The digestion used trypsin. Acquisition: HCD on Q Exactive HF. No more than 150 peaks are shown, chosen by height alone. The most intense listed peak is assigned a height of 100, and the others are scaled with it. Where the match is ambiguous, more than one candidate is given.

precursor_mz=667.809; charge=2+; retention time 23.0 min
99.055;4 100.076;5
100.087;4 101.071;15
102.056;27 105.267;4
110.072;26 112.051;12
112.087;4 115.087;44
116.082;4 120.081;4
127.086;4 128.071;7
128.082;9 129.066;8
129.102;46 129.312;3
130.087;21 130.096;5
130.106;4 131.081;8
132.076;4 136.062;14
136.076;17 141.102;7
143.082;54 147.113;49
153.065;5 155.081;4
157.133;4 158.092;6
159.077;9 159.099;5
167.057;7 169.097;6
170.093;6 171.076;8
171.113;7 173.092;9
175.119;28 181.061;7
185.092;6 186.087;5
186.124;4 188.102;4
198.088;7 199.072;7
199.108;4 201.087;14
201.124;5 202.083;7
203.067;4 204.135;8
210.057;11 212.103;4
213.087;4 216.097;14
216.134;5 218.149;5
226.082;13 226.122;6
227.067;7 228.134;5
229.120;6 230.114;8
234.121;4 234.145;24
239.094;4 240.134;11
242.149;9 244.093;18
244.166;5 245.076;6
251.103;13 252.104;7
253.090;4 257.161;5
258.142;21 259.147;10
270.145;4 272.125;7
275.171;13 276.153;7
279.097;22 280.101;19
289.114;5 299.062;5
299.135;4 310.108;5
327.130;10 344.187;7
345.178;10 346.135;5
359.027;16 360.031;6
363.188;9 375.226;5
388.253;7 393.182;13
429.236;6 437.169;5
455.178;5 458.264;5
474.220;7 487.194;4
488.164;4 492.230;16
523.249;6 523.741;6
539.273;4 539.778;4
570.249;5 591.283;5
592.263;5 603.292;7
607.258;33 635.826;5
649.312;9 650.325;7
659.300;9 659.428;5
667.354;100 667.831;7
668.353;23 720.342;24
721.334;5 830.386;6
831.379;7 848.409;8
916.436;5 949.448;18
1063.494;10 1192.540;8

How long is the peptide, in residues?
A total of 12 residues.

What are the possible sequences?
AAENTQIDEESK
Probability: 0.99

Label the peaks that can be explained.
* 147.113 = y1 +K
* 234.145 = y2 +S
* 363.188 = y3 +E
* 492.230 = y4 +E
* 607.258 = y5 +D
* 720.342 = y6 +I
* 848.409 = y7 +Q
* 949.448 = y8 +T
* 1063.494 = y9 +N
* 1192.540 = y10 +E
* 143.082 = b2 +AA
* 272.125 = b3 +E
* 129.102 = y1-H2O
* 130.087 = y1-NH3
* 216.134 = y2-H2O
* 345.178 = y3-H2O
* 474.220 = y4-H2O
* 830.386 = y7-H2O
* 831.379 = y7-NH3
* 523.249 = y9-H2O++
* 523.741 = y9-NH3++
* 115.087 = a2
* 659.300 = p-NH3++
* 101.071 = immonium Q
* 102.056 = immonium E

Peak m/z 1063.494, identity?
m/z: 1063.494 | Ion: y9 | Description: the last 9 residues (NTQIDEESK), charge 1+

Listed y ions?
y1, y2, y3, y4, y5, y6, y7, y8, y9 and y10.

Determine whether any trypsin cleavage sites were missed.
The peptide contains none.